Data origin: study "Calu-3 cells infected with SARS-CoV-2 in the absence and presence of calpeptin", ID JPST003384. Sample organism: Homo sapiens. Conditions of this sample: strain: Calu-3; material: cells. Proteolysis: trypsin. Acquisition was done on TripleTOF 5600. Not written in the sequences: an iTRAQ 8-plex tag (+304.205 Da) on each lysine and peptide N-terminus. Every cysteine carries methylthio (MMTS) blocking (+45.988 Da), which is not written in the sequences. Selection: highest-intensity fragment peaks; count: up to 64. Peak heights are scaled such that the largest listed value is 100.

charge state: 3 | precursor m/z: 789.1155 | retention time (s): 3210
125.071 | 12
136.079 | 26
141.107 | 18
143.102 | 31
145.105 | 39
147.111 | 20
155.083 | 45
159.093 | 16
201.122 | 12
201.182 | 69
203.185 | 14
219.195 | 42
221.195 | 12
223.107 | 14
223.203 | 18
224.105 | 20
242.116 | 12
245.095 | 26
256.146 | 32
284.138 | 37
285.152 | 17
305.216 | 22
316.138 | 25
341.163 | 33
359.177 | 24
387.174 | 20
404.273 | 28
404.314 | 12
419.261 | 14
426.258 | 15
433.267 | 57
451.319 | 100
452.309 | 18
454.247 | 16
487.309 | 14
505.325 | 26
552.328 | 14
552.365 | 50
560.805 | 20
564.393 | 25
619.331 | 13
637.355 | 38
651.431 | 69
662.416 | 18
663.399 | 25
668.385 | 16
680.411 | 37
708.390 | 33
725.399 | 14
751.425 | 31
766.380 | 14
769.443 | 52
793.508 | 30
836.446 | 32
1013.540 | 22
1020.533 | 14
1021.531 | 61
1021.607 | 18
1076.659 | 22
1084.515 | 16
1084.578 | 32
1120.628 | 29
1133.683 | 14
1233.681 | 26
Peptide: VTYTPM[Oxidation]APGSYLISIK 0.99
Molecular formula: C95[13C]14H177N23[15N]2O30S
Precursor mass error: +0.9 ppm
Bonds covered: 9 of 15
From protein: Filamin-A (FLNA, P21333)
Residues: 2485-2500
Precursor neutral mass: 2364.325 Da
Order taken from the database: P5-M6, P8-I13
Peak assignments: 404.273 [b1+], 451.319 [y1+], 487.309 [b2-H2O+], 505.325 [b2+], 564.393 [y2+], 651.431 [y3+], 668.385 [b3+], 751.425 [b4-H2O+], 769.443 [b4+], 1013.540 [b6+], 1084.578 [b7+]
Probable co-eluting peptide: QFGAQANVIGPWIQTK (3+, m/z 789.45): 552.365 [y2+], 637.355 [b3+], 708.390 [b4+], 793.508 [y4+], 836.446 [b5+], 1021.531 [b7+], 1233.681 [b9+]